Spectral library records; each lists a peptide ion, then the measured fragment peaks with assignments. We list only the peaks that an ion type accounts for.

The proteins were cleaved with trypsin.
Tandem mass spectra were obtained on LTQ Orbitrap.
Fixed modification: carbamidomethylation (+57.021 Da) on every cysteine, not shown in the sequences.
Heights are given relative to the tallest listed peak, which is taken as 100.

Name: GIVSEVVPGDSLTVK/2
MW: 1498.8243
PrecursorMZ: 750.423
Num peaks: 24
143.12 15 a2
171.11 16 b2
187.11 6 internal-VS
217.08 11 internal-SE
270.11 12 internal-PGD
270.18 10 b3
298.14 9 internal-VSE-H2O
316.15 20 internal-VSE
347.23 9 y3
373.17 5 internal-GDSL
415.22 7 internal-VSEV
468.25 11 b5-H2O
470.22 7 internal-PGDSL
486.26 7 b5
547.35 13 y5
567.31 5 b6-H2O
571.28 8 internal-PGDSLT
585.33 5 b6
719.40 5 y7
798.43 7 y8-H2O
816.45 100 y8
915.51 29 y9
1014.59 11 y10
1230.66 10 y12
How sure: high, 99%

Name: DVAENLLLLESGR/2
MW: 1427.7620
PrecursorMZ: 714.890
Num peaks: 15
175.12 46 y1
187.11 78 a2
215.10 47 b2
232.14 20 y2
286.14 20 b3
315.13 20 internal-AEN
319.17 28 y3
448.22 32 y4
561.31 49 y5
674.39 86 y6
787.47 100 y7
900.56 30 y8
1014.62 63 y9
1143.65 43 y10
1214.68 60 y11
How sure: high, 99%

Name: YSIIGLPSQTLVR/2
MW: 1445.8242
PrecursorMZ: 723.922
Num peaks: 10
136.08 6 immonium Y
175.12 8 y1
223.11 5 a2
233.09 8 b2-H2O
251.10 11 b2
346.18 19 b3-H2O
800.47 100 y7
913.55 11 y8
970.57 69 y9
1083.65 31 y10
How sure: high, 99%

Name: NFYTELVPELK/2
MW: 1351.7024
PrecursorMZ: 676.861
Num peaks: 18
120.08 66 immonium F
136.08 20 immonium Y
147.12 8 y1
227.10 13 internal-PE
234.12 70 a2
260.20 26 y2
262.12 24 b2
311.14 9 internal-FY
340.19 24 internal-PEL
394.16 10 internal-YTE
425.18 23 b3
486.30 100 y4
507.24 8 internal-YTEL
585.37 10 y5
698.44 16 y6
827.49 8 y7
928.53 19 y8
1091.61 11 y9
How sure: high, 99%